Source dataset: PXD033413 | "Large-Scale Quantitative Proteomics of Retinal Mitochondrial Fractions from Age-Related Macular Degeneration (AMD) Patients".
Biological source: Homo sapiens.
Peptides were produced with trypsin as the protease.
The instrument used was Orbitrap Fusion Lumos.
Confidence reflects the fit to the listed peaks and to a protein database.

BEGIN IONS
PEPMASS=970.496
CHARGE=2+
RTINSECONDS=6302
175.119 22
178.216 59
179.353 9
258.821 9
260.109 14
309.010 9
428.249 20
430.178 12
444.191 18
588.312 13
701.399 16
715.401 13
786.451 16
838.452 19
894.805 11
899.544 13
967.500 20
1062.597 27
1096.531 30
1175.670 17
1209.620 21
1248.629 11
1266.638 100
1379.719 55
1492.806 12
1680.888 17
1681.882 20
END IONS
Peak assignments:
  175.119 y1+
  588.312 y5+
  701.399 y6+
  838.452 y7+
  967.500 y8+
  1096.531 y9+
  1209.620 y10+
  1266.638 y11+
  1379.719 y12+
  1492.806 y13+
  1680.888 y15+
  260.109 b2+
  1248.629 y11-H2O+
  430.178 b4-H2O+
  1681.882 y15+ isotope
Potential peptides:
* VC(cam)STLLGLEEHLNALDR (confidence 0.99)
PTMs: carbamidomethylation on C2
Molecular formula: C82H138N24O28S
Bond coverage: 11 of 16
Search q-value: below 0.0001
Protein match: Triokinase/FMN cyclase (TKFC, Q3LXA3)
Residues: 381-397
Protein's organism: Homo sapiens
Observed mass: 1938.977 Da